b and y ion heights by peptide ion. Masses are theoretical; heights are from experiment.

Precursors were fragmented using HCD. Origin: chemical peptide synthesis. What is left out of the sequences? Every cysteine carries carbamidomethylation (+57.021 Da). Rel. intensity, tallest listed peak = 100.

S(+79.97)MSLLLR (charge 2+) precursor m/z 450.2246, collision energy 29
732.44 (rel. int. 9) y6
601.40 (rel. int. 96) y5
514.37 (rel. int. 64) y4
401.29 (rel. int. 100) y3
386.08 (rel. int. 6) b3
299.05 (rel. int. 6) b2
288.20 (rel. int. 51) y2
175.12 (rel. int. 48) y1

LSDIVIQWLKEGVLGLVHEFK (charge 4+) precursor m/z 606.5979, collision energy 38
1468.85 (rel. int. 5) y13
1355.77 (rel. int. 15) y12
1227.67 (rel. int. 19) y11
1098.63 (rel. int. 18) y10
1041.61 (rel. int. 3) y9
998.07 (rel. int. 3) y17²⁺
955.52 (rel. int. 6) b8
948.54 (rel. int. 6) y16²⁺
942.54 (rel. int. 27) y8
892.00 (rel. int. 5) y15²⁺
883.02 (rel. int. 7) b16²⁺
829.46 (rel. int. 45) y7
827.97 (rel. int. 9) y14²⁺
826.47 (rel. int. 1) b15²⁺
772.44 (rel. int. 9) y6
734.93 (rel. int. 12) y13²⁺
678.39 (rel. int. 33) y12²⁺
659.35 (rel. int. 23) y5
641.39 (rel. int. 4) b6
560.28 (rel. int. 49) y4
528.30 (rel. int. 10) b5
471.77 (rel. int. 5) y8²⁺
429.23 (rel. int. 10) b4
423.22 (rel. int. 14) y3
386.72 (rel. int. 1) y6²⁺
330.18 (rel. int. 19) y5²⁺
316.15 (rel. int. 74) b3
294.18 (rel. int. 24) y2
280.64 (rel. int. 4) y4²⁺
201.12 (rel. int. 100) b2
147.11 (rel. int. 13) y1

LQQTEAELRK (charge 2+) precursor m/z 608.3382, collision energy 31
1102.59 (rel. int. 1) y9
1069.56 (rel. int. 1) b9
974.53 (rel. int. 100) y8
846.47 (rel. int. 57) y7
745.42 (rel. int. 20) y6
616.38 (rel. int. 21) y5
551.80 (rel. int. 13) y9²⁺
545.34 (rel. int. 7) y4
487.77 (rel. int. 12) y8²⁺
423.74 (rel. int. 3) y7²⁺
416.30 (rel. int. 12) y3
370.21 (rel. int. 9) b3
303.21 (rel. int. 4) y2
242.15 (rel. int. 50) b2
147.11 (rel. int. 3) y1

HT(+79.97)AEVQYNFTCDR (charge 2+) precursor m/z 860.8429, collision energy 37
1402.61 (rel. int. 71) y11
1331.57 (rel. int. 44) y10
1202.53 (rel. int. 77) y9
1103.46 (rel. int. 63) y8
975.40 (rel. int. 67) y7
812.34 (rel. int. 100) y6
698.29 (rel. int. 21) y5
618.23 (rel. int. 8) b5
551.22 (rel. int. 19) y4
519.16 (rel. int. 10) b4
450.18 (rel. int. 15) y3
319.08 (rel. int. 24) b2
175.12 (rel. int. 84) y1

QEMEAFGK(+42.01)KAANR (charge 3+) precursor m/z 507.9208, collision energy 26
933.53 (rel. int. 2) y8
786.46 (rel. int. 7) y7
697.35 (rel. int. 13) y12²⁺
632.83 (rel. int. 75) y11²⁺
567.31 (rel. int. 76) y10²⁺
559.33 (rel. int. 14) y5
502.79 (rel. int. 100) y9²⁺
467.27 (rel. int. 46) y8²⁺
431.24 (rel. int. 15) y4
393.73 (rel. int. 36) y7²⁺
365.22 (rel. int. 5) y6²⁺
360.20 (rel. int. 5) y3
280.17 (rel. int. 2) y5²⁺
258.11 (rel. int. 8) b2
175.12 (rel. int. 5) y1

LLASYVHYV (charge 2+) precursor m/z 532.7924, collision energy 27
951.49 (rel. int. 15) y8
838.41 (rel. int. 100) y7
784.44 (rel. int. 1) b7
767.37 (rel. int. 27) y6
680.34 (rel. int. 7) y5
517.28 (rel. int. 6) y4
476.25 (rel. int. 2) y8²⁺
418.21 (rel. int. 23) y3
385.24 (rel. int. 1) b4
298.21 (rel. int. 7) b3
281.15 (rel. int. 2) y2
227.18 (rel. int. 48) b2

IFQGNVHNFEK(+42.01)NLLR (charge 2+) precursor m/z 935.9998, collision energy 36
1482.78 (rel. int. 9) y12
1425.76 (rel. int. 8) y11
1311.72 (rel. int. 10) y10
1212.65 (rel. int. 100) y9
1075.59 (rel. int. 81) y8
961.55 (rel. int. 44) y7
879.46 (rel. int. 8) y14²⁺
814.48 (rel. int. 10) y6
685.44 (rel. int. 37) y5
659.35 (rel. int. 7) b6
606.83 (rel. int. 10) y9²⁺
401.29 (rel. int. 10) y3
175.12 (rel. int. 36) y1

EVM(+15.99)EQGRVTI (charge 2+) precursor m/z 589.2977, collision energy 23
1046.49 (rel. int. 8) b9
949.48 (rel. int. 46) y8
945.45 (rel. int. 37) b8
846.38 (rel. int. 10) b7
802.44 (rel. int. 69) y7
690.28 (rel. int. 2) b6
673.40 (rel. int. 51) y6
633.25 (rel. int. 8) b5
545.34 (rel. int. 100) y5
524.78 (rel. int. 10) y9²⁺
523.75 (rel. int. 46) b9²⁺
505.20 (rel. int. 6) b4
488.32 (rel. int. 11) y4
475.24 (rel. int. 87) y8²⁺
473.23 (rel. int. 18) b8²⁺
423.69 (rel. int. 4) b7²⁺
376.15 (rel. int. 16) b3
332.22 (rel. int. 9) y3
233.15 (rel. int. 77) y2
229.12 (rel. int. 16) b2
132.10 (rel. int. 20) y1

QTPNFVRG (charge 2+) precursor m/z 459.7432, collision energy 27
790.42 (rel. int. 3) y7
689.37 (rel. int. 100) y6
592.32 (rel. int. 15) y5
478.28 (rel. int. 12) y4
395.71 (rel. int. 2) y7²⁺
345.19 (rel. int. 51) y6²⁺
331.21 (rel. int. 8) y3
232.14 (rel. int. 5) y2
230.11 (rel. int. 12) b2

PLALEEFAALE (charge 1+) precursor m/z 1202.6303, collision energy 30
1055.58 (rel. int. 5) b10
942.49 (rel. int. 43) b9
871.46 (rel. int. 48) b8
800.42 (rel. int. 44) b7
653.35 (rel. int. 77) b6
524.31 (rel. int. 59) b5
395.27 (rel. int. 47) b4
282.18 (rel. int. 100) b3
261.14 (rel. int. 3) y2
211.14 (rel. int. 30) b2
148.06 (rel. int. 2) y1